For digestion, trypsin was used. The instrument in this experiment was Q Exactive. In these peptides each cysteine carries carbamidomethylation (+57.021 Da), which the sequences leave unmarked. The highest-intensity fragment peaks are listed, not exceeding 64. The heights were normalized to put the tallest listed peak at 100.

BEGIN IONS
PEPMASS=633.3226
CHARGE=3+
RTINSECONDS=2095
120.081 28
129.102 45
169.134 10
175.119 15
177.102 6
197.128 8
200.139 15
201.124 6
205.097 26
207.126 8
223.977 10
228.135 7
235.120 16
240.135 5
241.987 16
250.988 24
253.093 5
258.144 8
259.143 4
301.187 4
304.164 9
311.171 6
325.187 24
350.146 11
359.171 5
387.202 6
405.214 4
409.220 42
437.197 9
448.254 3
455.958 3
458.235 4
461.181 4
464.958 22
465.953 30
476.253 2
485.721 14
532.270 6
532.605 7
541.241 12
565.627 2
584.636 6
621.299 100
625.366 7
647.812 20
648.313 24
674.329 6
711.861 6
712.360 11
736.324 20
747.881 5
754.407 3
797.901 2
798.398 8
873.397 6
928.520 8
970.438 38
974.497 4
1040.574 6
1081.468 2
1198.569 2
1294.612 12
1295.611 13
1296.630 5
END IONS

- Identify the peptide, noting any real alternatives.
  FGVTAKPVQPHDPDYAR
Probability correct: 99%

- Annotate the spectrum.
  immonium F	120.081
int(PV-CO)	169.134
y_1	175.119
a_2	177.102
int(PV)	197.128
int(AK)	200.139
int(VT)	201.124
b_2	205.097
int(PH-CO)	207.126
int(VQ)	228.135
int(PH)	235.120
int(GVT-H2O)	240.135
int(HD)	253.093
int(GVT)	258.144
int(TAK)	301.187
b_3	304.164
int(PVQ)	325.187
int(PHD)	350.146
b_4-H2O	387.202
b_4	405.214
y_3	409.220
y_7++	437.197
a_5	448.254
b_5-H2O	458.235
b_5	476.253
y_8++	485.721
y_14+++	532.270
y_14+++ iso1	532.605
y_9-NH3++	541.241
y_5	621.299
y_11++	647.812
y_11++ iso1	648.313
int(PVQPHD)	674.329
y_12++	711.861
y_12++ iso1	712.360
y_6	736.324
y_14++	797.901
y_7	873.397
b_9	928.520
y_8	970.438
y_9-NH3	1081.468
y_11	1294.612
y_11 iso1	1295.611
y_11 iso2	1296.630